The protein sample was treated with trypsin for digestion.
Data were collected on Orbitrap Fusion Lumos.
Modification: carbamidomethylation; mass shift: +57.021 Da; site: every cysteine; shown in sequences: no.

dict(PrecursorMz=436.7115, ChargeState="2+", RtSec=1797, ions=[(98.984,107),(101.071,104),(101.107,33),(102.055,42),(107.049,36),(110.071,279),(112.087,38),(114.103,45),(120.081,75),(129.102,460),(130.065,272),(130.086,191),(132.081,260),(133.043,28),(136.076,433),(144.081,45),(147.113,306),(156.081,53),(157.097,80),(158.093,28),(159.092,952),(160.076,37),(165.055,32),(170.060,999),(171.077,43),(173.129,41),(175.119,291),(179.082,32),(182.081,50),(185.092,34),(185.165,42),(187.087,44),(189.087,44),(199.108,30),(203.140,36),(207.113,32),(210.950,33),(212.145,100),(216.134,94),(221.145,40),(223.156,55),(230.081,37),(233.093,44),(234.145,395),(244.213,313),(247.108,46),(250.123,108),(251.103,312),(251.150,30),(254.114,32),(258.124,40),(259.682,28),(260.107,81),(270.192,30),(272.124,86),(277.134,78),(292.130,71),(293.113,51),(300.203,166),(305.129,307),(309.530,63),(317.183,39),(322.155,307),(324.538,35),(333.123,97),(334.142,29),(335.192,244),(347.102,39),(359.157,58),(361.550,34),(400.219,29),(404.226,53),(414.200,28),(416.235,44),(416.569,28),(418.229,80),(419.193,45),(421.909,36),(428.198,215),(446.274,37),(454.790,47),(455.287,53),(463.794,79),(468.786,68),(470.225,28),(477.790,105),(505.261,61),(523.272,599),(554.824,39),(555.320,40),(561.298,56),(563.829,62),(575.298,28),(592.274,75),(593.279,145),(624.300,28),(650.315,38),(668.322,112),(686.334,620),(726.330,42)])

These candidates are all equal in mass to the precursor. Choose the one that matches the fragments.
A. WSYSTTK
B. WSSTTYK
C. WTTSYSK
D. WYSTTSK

Candidate D: WYSTTSK.

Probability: 99%
Ions assigned: {"y1": 147.113, "y2": 234.145, "y3": 335.192, "y5": 523.272, "y6": 686.334, "y1-H2O": 129.102, "y1-NH3": 130.086, "y2-H2O": 216.134, "y3-H2O": 317.183, "y4-H2O": 418.229, "y5-H2O": 505.261, "y6-H2O": 668.322, "a2": 322.155, "precursor-NH3 2+": 428.198, "immonium K": 101.107, "immonium Y": 136.076, "immonium W": 159.092}